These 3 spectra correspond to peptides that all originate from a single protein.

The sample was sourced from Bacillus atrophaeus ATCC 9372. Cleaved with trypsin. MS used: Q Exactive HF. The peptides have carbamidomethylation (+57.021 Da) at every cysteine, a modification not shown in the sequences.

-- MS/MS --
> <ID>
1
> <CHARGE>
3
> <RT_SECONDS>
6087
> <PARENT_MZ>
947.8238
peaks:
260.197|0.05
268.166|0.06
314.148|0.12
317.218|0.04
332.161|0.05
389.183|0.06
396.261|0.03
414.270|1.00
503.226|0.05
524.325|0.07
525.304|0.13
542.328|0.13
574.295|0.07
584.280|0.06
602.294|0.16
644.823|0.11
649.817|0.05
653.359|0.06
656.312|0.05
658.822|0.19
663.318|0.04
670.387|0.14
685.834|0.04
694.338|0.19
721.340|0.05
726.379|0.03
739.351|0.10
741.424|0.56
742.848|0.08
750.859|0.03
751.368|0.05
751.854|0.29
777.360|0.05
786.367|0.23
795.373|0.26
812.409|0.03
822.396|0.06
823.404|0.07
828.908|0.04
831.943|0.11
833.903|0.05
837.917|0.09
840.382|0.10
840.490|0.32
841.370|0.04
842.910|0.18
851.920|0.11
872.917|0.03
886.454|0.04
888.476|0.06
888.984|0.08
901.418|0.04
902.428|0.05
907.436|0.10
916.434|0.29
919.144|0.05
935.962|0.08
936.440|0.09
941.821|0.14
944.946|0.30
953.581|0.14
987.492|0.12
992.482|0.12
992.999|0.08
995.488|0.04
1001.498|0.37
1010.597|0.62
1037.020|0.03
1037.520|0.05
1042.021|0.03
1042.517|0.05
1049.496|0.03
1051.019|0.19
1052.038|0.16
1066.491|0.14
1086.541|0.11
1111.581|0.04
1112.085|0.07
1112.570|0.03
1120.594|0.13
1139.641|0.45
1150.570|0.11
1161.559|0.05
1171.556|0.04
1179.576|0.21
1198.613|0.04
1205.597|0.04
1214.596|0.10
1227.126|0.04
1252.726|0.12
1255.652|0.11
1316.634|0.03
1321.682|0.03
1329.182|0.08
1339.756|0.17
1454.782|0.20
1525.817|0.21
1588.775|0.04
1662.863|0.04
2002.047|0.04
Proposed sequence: SPFGGGVHTPELHADSLEGLVAQQPGLK
Certainty: 99%
Fragment assignments: y2+ 260.20; internal PGL 268.17; b3-H2O+ 314.15; y3+ 317.22; b3+ 332.16; b4+ 389.18; y4-H2O+ 396.26; y4+ 414.27; b6+ 503.23; y5-NH3+ 525.30; y5+ 542.33; a7+ 574.30; b7-H2O+ 584.28; b7+ 602.29; b13-H2O++ 649.82; y6-NH3+ 653.36; b13++ 658.82; y6+ 670.39; b14++ 694.34; b8-H2O+ 721.34; b8+ 739.35; y7+ 741.42; b15-H2O++ 742.85; b15++ 751.85; b16-H2O++ 786.37; b16++ 795.37; b9-H2O+ 822.40; y16++ 831.94; y8+ 840.49; b17-H2O++ 842.91; b17++ 851.92; y26+++ 886.45; y17++ 888.48; y17++ isotope 888.98; b18-H2O++ 907.44; b18++ 916.43; prec-H2O+++ 941.82; b19++ 944.95; y9+ 953.58; b20-H2O++ 992.48; b20++ 1001.50; y10+ 1010.60; b21-H2O++ 1042.02; b21-H2O++ isotope 1042.52; b21++ 1051.02; b11+ 1066.49; b22++ 1086.54; y21-H2O++ 1111.58; y21-NH3++ 1112.09; y21++ 1120.59; y11+ 1139.64; b23++ 1150.57; b12-H2O+ 1161.56; b12+ 1179.58; b24-H2O++ 1205.60; b24++ 1214.60; y24++ 1227.13; y12+ 1252.73; y25++ 1255.65; b13+ 1316.63; y26++ 1329.18; y13+ 1339.76; y14+ 1454.78; y15+ 1525.82; y16+ 1662.86; y19+ 2002.05

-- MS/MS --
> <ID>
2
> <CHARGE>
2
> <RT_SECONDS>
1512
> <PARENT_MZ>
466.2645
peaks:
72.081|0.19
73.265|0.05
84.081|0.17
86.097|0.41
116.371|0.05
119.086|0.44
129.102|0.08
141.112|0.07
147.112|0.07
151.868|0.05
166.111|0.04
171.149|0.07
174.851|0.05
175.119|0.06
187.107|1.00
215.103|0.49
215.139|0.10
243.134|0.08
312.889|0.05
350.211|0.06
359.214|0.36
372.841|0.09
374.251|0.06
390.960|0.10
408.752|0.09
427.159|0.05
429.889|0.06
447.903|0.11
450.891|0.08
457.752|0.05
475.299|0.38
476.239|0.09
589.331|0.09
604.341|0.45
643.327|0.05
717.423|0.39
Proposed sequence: DVLETARK
Certainty: 99%
Fragment assignments: immonium V 72.08; immonium K-NH3 84.08; immonium L/I 86.10; y1-H2O+ 129.10; y1+ 147.11; a2+ 187.11; b2+ 215.10; internal LE-CO 215.14; internal LE 243.13; y6-H2O++ 350.21; y6++ 359.21; y3+ 374.25; y7++ 408.75; prec-NH3++ 457.75; y4+ 475.30; y5+ 604.34; y6+ 717.42

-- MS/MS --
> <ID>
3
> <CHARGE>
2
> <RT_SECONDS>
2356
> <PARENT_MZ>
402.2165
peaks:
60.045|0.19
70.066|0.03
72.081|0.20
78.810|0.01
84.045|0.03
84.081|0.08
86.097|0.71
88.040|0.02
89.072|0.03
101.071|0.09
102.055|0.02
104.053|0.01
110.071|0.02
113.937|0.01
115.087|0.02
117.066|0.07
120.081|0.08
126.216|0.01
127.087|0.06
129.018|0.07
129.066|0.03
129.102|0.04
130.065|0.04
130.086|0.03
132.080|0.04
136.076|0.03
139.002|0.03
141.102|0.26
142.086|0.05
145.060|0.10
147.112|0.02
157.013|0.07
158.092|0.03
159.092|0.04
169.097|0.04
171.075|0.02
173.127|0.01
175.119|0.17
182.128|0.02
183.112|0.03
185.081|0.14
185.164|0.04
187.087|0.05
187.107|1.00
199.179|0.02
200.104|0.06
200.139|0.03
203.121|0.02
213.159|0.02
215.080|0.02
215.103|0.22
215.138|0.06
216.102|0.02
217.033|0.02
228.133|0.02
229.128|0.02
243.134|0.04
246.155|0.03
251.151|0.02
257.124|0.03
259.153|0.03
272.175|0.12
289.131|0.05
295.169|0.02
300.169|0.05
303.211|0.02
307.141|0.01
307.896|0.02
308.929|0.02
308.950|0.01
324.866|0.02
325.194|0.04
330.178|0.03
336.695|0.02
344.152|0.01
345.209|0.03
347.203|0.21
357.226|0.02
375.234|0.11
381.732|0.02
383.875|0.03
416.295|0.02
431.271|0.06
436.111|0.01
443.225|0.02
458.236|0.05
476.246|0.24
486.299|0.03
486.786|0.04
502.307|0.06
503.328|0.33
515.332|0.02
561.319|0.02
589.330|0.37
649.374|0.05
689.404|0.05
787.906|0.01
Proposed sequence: DVLETAR
Certainty: 99%
Fragment assignments: immonium V 72.08; immonium E-H2O 84.05; immonium L/I 86.10; a1+ 88.04; immonium E 102.06; y1-NH3+ 158.09; y1+ 175.12; internal VL-CO 185.16; a2+ 187.11; internal VL 213.16; b2+ 215.10; internal LE-CO 215.14; y2-NH3+ 229.13; internal LE 243.13; y2+ 246.16; y5++ 295.17; y3-NH3+ 330.18; y3+ 347.20; y4-H2O+ 458.24; y4+ 476.25; y5+ 589.33
Further peaks fit a co-eluting peptide: SGAQVIFAQKR/3 at m/z 402.23, with b2+ 145.06; y2+ 303.21; y3+ 431.27; b5+ 443.23; y4+ 502.31; y5+ 649.37

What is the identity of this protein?
Pyruvate dehydrogenase (E1 subunit beta) (BATR1942_05065, A0ABN3ZBK5).

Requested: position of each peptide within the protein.
SPFGGGVHTPELHADSLEGLVAQQPGLK (117-144), DVLETAR (314-320), DVLETARK (314-321).

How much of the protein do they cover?
In residues: 36 of 325, or 11%.